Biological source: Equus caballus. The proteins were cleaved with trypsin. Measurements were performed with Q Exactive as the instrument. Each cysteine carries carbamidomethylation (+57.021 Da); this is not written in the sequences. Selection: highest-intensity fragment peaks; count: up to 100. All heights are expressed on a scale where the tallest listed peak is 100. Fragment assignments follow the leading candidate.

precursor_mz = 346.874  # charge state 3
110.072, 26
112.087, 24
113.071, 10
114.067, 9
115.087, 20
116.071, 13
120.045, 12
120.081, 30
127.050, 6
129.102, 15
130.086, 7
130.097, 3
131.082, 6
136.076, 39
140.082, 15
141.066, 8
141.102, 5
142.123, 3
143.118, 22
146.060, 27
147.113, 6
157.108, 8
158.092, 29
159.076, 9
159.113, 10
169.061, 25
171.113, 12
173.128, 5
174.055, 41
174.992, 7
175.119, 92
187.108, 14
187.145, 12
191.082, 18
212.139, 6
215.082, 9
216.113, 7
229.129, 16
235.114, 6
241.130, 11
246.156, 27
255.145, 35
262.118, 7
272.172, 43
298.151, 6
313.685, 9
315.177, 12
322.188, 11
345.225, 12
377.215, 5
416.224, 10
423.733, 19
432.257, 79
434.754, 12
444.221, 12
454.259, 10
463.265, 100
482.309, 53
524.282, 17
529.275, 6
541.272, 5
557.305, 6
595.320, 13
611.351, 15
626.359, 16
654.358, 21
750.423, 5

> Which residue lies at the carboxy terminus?
It is arginine (R).

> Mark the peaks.
  112.087 R-17 immonium
  143.118 a(2)
  157.108 y(1)-18
  158.092 y(1)-17
  171.113 b(2)
  175.119 y(1)
  255.145 y(2)-17
  272.172 y(2)
  315.177 internal-GTR
  434.754 y(7)^2
  444.221 internal-GTRE
  454.259 y(8)-18^2
  463.265 y(8)^2
  482.309 y(4)
  557.305 b(5)
  611.351 y(5)
  626.359 a(6)
  654.358 b(6)

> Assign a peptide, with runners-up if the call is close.
- LGTREPLPR: 99%

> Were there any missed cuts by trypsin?
Yes; the enzyme missed 1, after R4.

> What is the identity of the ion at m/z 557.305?
The ion at m/z 557.305 is b(5), corresponding to the first 5 residues (LGTRE), charge 1+.

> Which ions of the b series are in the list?
b2, b5 and b6.